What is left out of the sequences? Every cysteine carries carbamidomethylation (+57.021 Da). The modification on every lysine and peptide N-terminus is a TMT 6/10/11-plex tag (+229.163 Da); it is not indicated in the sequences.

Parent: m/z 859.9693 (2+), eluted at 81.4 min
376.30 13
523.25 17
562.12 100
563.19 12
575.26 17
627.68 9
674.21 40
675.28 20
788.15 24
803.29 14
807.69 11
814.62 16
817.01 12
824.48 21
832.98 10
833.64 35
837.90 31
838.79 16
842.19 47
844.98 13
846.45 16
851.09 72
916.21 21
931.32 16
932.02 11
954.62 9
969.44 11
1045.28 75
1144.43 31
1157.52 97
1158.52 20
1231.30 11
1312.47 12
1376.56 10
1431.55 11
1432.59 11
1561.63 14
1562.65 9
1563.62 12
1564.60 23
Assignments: [(575.26, "y5"), (674.21, "y6"), (803.29, "y7"), (931.32, "y8"), (1157.52, "y10"), (562.12, "b3"), (788.15, "b5"), (916.21, "b6"), (1045.28, "b7"), (1144.43, "b8"), (1231.30, "b9"), (1431.55, "b11"), (1312.47, "b10-H2O"), (851.09, "parent-H2O^2"), (563.19, "b3 M+1"), (1158.52, "y10 M+1")]
Best hit: GCDLLQEVSVTIR
Match probability: 99%
Modifications: only the fixed ones; Chemical formula: C70[13C]4H128N19[15N]O24S; Calculated mass: 1717.9236 Da; Explained intensity: 59%; Cleavages seen: 7 of 12; Source protein: Dual E2 ubiquitin-conjugating enzyme/E3 ubiquitin-protein ligase BIRC6 (Birc6, O88738); Residues: 1297-1309; Taxon: Mus musculus; Residues whose order the peaks leave open: G1-D3, V10-T11, I12-R13

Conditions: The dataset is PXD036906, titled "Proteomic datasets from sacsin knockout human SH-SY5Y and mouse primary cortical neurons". The sample was prepared from Mus musculus. The digest was prepared with trypsin. Fragmentation method: CID. Fragment masses are of low resolution, good to about 0.5 m/z.